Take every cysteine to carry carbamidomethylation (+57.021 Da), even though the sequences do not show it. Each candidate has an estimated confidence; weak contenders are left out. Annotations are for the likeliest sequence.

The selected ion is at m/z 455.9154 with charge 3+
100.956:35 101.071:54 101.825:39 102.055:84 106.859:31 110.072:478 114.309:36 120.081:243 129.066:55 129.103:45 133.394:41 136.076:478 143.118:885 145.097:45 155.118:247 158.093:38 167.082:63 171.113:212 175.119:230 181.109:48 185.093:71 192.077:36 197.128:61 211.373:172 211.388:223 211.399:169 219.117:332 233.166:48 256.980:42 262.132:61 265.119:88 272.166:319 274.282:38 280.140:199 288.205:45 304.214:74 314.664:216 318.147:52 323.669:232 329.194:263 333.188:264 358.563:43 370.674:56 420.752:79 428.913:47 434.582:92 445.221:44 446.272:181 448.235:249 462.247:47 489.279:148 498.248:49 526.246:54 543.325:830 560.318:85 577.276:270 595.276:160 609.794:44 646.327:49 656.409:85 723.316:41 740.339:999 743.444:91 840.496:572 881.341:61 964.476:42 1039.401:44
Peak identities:
175.119,y(1) +R
333.188,y(3) +GT
446.272,y(4) +L
543.325,y(5) +P
272.166,y(5)(2+)
656.409,y(6) +L
743.444,y(7) +S
840.496,y(8) +P
420.752,y(8)(2+)
489.279,y(9)(2+) +H
560.318,y(11)(2+) +AA
318.147,b(3) +M(ox)VA
526.246,b(5) +AH
158.093,y(1)-NH3
462.247,b(5)-CH4SO
219.117,a(2)
498.248,a(5)
434.582,p-CH4SO(3+)
280.140,int. AAH
110.072,imm H
Top candidate: M(ox)VAAHPSLPLGTR, 0.99
Mods: oxidation on M1 | Formula: C59H100N18O17S | Calculated monoisotopic mass: 1364.7235 Da | Matched intensity: 39% | Bond coverage: 10 of 12 | Protein's organism: Synechocystis sp. | Residues the ladder does not order: M1-V2, G11-T12

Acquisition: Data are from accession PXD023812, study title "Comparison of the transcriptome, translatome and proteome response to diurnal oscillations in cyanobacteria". The sample was prepared from Synechocystis sp. PCC 6803 substr. GT-I. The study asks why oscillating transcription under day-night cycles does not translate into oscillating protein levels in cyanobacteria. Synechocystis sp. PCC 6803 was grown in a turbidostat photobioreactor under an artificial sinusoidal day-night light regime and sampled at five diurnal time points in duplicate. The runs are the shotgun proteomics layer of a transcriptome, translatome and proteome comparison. Sample details: strain: PCC 6803 substrain GT-I; material: cells; medium: BG-11; setting: turbidostat photobioreactor, artificial day-night light regime, 7% CO2. Digestion protease: trypsin. These are HCD spectra acquired on Q Exactive HF.